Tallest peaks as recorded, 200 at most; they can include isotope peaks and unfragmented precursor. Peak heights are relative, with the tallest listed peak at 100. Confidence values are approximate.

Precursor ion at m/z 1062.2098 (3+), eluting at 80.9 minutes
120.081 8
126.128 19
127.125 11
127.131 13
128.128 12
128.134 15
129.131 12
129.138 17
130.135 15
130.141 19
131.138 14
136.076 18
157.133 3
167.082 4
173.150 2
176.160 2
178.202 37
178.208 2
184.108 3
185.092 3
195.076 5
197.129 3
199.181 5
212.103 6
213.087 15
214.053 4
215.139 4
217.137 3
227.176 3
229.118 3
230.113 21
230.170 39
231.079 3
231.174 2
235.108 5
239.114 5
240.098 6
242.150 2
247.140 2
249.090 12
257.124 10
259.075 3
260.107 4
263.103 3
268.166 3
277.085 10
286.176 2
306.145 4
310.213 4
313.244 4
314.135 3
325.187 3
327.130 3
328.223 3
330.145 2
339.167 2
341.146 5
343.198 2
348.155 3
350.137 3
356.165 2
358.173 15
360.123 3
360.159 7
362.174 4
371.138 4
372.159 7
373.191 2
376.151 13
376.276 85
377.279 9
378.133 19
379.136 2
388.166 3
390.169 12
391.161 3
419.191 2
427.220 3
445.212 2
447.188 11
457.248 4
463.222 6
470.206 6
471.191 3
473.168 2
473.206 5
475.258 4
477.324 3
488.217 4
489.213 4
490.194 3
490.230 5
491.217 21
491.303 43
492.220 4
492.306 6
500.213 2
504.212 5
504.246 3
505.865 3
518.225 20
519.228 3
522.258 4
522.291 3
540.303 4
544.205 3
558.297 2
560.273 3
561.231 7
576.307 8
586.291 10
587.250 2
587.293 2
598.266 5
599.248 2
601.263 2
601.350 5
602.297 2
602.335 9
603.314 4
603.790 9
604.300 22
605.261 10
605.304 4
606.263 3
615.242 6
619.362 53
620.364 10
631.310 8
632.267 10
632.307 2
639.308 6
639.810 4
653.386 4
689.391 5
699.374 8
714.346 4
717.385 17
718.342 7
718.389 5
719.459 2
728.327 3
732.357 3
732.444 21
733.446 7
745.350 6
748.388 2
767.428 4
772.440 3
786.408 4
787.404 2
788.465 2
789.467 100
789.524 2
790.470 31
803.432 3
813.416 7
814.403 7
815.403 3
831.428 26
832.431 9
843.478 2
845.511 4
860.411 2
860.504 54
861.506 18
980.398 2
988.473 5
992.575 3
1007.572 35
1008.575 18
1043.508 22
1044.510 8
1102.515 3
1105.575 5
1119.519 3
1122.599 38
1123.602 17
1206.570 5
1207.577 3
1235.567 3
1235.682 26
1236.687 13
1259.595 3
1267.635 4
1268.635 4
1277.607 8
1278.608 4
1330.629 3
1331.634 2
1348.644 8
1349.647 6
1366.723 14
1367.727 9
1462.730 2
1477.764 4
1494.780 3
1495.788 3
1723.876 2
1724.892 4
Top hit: LLTM[Oxidation]EINPDYAAITQQMLDFAGLQDK[TMT6plex]
How sure: firm
Could also be: none in contention
Modified residues: oxidation on M4 and a TMT 6/10/11-plex tag on K26
Precursor mass error: +1.3 ppm
Intensity explained: 82%
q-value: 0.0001
Peak labels:
789.467	y5
376.276	y1
860.504	y6
619.362	y3
491.303	y2
230.170	tag ion
1122.599	y8
1007.572	y7
790.470	y5 isotope
831.428	b7
1235.682	y9
1043.508	b9
604.300	b5
491.217	internal LTM[Oxidation]E
732.444	y4
230.113	internal TQ
518.225	internal PDYAA
130.141	reporter ion
378.133	internal TM[Oxidation]E
126.128	reporter ion
1008.575	y7 isotope
136.076	immonium Y
861.506	y6 isotope
717.385	b6
1123.602	y8 isotope
129.138	reporter ion
213.087	internal PD
358.173	internal TQQ
130.135	reporter ion
128.134	reporter ion
131.138	reporter ion
1366.723	y10
127.131	reporter ion
376.151	internal PDY
1236.687	y9 isotope
249.090	internal TM[Oxidation]
128.128	reporter ion
390.169	internal M[Oxidation]EI
129.131	reporter ion
127.125	reporter ion
447.188	internal PDYA
620.364	y3 isotope
586.291	b5-H2O
277.085	internal M[Oxidation]E
257.124	internal QQ
832.431	b7 isotope
1367.727	y10 isotope
602.335	y3-NH3
377.279	y1 isotope
1044.510	b9 isotope
120.081	immonium F
1348.644	b12
631.310	internal PDYAAI
699.374	b6-H2O
576.307	a5
1277.607	b11
814.403	b7-NH3
372.159	internal M[Oxidation]EI-H2O
360.159	internal MLD
813.416	b7-H2O
733.446	y4 isotope
1349.647	b12 isotope
492.306	y2 isotope
212.103	internal NP
199.181	a2
689.391	a6
235.108	internal YA
1206.570	b10
601.350	y3-H2O
718.389	b6 isotope
504.212	internal M[Oxidation]EIN
1105.575	y8-NH3
605.304	b5 isotope
362.174	internal LTM[Oxidation]
489.213	internal TQQM
260.107	internal QM
475.258	b4
1477.764	y11-NH3
306.145	internal YAA
310.213	b3-H2O
540.303	b5-CH4SO
488.217	internal QMLD
1724.892	y13 isotope
1278.608	b11 isotope
767.428	b7-CH4SO
653.386	b6-CH4SO
492.220	internal LTM[Oxidation]E isotope
457.248	b4-H2O
215.139	internal LT
197.129	internal LT-H2O
490.194	internal NPDY
229.118	internal LD
227.176	b2
185.092	internal PD-CO
328.223	b3
231.079	internal TM[Oxidation]-H2O
1494.780	y11
327.130	internal NPD
1207.577	b10 isotope
259.075	internal M[Oxidation]E-H2O
815.403	b7-NH3 isotope
772.440	y5-NH3
1330.629	b12-H2O
391.161	internal DFAG
519.228	internal PDYAA isotope
1495.788	y11 isotope
263.103	internal DF
325.187	internal INP
803.432	a7
388.166	internal QQM
268.166	internal AIT-H2O
184.108	internal NP-CO
350.137	internal DYA
1259.595	b11-H2O
360.123	internal TM[Oxidation]E-H2O
343.198	internal ITQ
373.191	internal QML
587.293	b5-H2O isotope
1723.876	y13
242.150	internal LQ
1331.634	b12-H2O isotope
379.136	internal TM[Oxidation]E isotope
632.307	internal PDYAAI isotope
231.174	tag ion isotope
286.176	internal AIT
843.478	y6-NH3

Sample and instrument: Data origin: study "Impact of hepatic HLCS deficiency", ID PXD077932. The sample originates from Mus musculus. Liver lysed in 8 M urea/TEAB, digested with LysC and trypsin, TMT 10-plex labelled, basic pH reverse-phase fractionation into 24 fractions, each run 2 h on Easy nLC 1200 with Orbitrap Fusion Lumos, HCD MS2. Sample details: run type: fraction series; material: liver; genotype: Hlcs floxed; time: 24 h fasted; tmt mix: eGFP-injected control and iCre-injected Hlcs liver knockout; fraction: 10. Protein cleavage by trypsin. Tandem mass spectra were obtained on Orbitrap Fusion Lumos by means of HCD fragmentation.